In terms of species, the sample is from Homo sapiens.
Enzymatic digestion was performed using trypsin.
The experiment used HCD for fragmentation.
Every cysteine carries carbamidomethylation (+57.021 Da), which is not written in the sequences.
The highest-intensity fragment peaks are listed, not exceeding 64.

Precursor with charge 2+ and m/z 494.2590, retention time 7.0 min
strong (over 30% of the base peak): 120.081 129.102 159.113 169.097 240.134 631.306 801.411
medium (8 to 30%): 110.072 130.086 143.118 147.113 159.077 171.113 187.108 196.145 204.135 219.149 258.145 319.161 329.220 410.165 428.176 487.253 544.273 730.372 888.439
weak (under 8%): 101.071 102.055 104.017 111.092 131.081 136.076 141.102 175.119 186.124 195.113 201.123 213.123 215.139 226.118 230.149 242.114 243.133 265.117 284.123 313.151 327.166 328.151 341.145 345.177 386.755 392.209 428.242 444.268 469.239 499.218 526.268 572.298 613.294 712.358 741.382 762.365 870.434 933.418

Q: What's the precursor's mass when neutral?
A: 986.503 Da, found by subtracting 1.00728 from the m/z and multiplying the difference by 2.

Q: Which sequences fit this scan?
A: {"VSAVSGPADGK": "near certain"}

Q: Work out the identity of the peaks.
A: y1-18 129.102, y1-17 130.086, int SA-28 131.081, int AV-28 143.118, y1 147.113, int SA 159.077, a2 159.113, b2-18 169.097, int AV 171.113, y2-18 186.124, b2 187.108, y2 204.135, int GPA 226.118, a3 230.149, b3-18 240.134, int SGP 242.114, b3 258.145, int PAD 284.123, int SGPA 313.151, y3 319.161, int GPAD 341.145, int SAVS 345.177, y5-18 469.239, y5 487.253, y6-18 526.268, y6 544.273, y7-18 613.294, y7 631.306, y8-18 712.358, y8 730.372, y9 801.411, y10-18 870.434, y10 888.439

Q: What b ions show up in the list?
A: b2 and b3.

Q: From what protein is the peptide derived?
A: Centrosome-associated protein ALMS1 (ALMS1, Q8TCU4), residues 837 to 847.

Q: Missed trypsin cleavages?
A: No.